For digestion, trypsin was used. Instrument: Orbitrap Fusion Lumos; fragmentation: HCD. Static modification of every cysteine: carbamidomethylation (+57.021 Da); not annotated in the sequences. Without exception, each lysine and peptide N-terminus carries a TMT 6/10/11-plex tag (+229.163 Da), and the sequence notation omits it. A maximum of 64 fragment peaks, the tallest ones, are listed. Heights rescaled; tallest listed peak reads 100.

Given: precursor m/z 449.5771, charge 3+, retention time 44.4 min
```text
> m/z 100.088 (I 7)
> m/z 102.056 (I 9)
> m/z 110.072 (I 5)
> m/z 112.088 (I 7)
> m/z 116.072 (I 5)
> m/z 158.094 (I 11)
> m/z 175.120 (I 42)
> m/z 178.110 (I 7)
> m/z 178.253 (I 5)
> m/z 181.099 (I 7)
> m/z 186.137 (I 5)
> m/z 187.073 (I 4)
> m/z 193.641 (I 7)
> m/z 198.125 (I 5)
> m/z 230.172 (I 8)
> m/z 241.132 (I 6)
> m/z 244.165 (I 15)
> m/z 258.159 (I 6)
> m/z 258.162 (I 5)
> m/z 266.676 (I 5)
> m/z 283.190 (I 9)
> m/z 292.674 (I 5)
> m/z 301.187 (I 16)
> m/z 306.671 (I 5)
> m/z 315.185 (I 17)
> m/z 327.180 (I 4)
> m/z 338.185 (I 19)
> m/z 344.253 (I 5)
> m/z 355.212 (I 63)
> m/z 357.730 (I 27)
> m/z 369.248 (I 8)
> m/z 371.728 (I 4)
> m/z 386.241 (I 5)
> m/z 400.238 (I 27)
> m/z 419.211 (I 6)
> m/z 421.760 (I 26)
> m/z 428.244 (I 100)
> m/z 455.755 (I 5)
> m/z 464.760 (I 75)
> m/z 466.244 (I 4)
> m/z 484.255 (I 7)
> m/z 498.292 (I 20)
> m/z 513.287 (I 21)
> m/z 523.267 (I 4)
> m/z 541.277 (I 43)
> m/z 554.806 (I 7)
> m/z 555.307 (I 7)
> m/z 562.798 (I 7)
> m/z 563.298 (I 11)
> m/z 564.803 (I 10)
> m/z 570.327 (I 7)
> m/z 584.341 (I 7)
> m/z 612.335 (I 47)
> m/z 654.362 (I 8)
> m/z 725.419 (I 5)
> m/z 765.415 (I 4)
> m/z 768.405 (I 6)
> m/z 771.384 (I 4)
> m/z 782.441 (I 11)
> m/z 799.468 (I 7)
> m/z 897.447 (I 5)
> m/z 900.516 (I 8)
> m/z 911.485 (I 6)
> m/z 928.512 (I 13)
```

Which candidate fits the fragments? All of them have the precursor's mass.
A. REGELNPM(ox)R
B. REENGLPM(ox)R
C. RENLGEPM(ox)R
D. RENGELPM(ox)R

Result: C, RENLGEPM(ox)R. In terms of matched b and y ions, the counts are 7 for A, 7 for B, 10 for C and 8 for D.

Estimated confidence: very high, 99%
Matched peaks:
m/z 102.056: imm(E)
m/z 112.088: imm(R-NH3)
m/z 158.094: y1-NH3
m/z 175.120: y1
m/z 193.641: b1^2+
m/z 230.172: intact tag
m/z 258.159: y2-CH4SO
m/z 258.162: b2^2+
m/z 306.671: b3-NH3^2+
m/z 315.185: b3^2+
m/z 355.212: y3-CH4SO
m/z 371.728: b4^2+
m/z 400.238: b5^2+
m/z 419.211: y3
m/z 428.244: precursor-CH4SO^3+
m/z 455.755: b6-H2O^2+
m/z 464.760: b6^2+
m/z 484.255: y4-CH4SO
m/z 498.292: b2-NH3
m/z 513.287: b7^2+
m/z 541.277: y5-CH4SO
m/z 612.335: b3-NH3
m/z 654.362: y6-CH4SO
m/z 725.419: b4-NH3
m/z 768.405: y7-CH4SO
m/z 782.441: b5-NH3
m/z 799.468: b5
m/z 897.447: y8-CH4SO
m/z 900.516: a6
m/z 911.485: b6-NH3
m/z 928.512: b6